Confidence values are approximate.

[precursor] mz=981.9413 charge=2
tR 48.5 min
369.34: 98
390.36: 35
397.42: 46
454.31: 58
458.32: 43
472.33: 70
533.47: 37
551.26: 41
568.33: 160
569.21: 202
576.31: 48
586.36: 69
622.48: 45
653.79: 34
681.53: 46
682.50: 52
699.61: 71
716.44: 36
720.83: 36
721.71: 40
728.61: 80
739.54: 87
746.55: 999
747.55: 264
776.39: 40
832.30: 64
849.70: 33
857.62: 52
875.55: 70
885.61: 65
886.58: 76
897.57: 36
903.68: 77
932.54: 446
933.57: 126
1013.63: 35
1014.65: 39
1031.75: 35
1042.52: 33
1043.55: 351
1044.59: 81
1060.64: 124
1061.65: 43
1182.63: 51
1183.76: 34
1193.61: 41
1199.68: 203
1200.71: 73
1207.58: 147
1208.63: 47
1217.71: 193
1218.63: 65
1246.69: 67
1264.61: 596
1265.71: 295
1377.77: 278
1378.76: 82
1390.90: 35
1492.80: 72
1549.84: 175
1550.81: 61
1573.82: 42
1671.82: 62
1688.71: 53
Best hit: QGDIGDIGFQGEP(+15.99)GWDGAK - 0.75
Neutral mass: 1961.868 Da
Ions assigned: 390.36 y4 | 576.31 y5 +W | 746.55 y7 +P(+15.99)G | 875.55 y8 +E | 932.54 y9 +G | 1060.64 y10 +Q | 1207.58 y11 +F | 1264.61 y12 +G | 1377.77 y13 +I | 1492.80 y14 +D | 1549.84 y15 +G | 586.36 b6 | 699.61 b7 +I | 903.68 b9 +GF | 1031.75 b10 +Q | 1217.71 b12 +GE | 1573.82 b15 +P(+15.99)GW | 1688.71 b16 +D | 1042.52 y10-H2O | 1043.55 y10-NH3 | 1246.69 y12-H2O | 397.42 b4-NH3 | 454.31 b5-NH3 | 568.33 b6-H2O | 569.21 b6-NH3 | 681.53 b7-H2O | 682.50 b7-NH3 | 739.54 b8-NH3 | 885.61 b9-H2O | 886.58 b9-NH3 | 1013.63 b10-H2O | 1014.65 b10-NH3 | 1199.68 b12-H2O | 1671.82 b16-NH3 | 728.61 a8 or y7-H2O | 747.55 y7 iso1 | 933.57 y9 iso1 | 1044.59 y10-NH3 iso1 | 1061.65 y10 iso1 | 1208.63 y11 iso1 | 1218.63 b12 iso1 | 1265.71 y12 iso1 | 1378.76 y13 iso1 | 1550.81 y15 iso1

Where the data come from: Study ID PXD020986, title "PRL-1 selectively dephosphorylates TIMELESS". Species sampled: Drosophila melanogaster. Conditions of this sample: strain: S2; material: cells, immunoprecipitated gel band. Digestion was done with trypsin. Mass spectrometer: LTQ Orbitrap Elite. Fragmentation method: CID. Fragment tolerance: 0.5 m/z.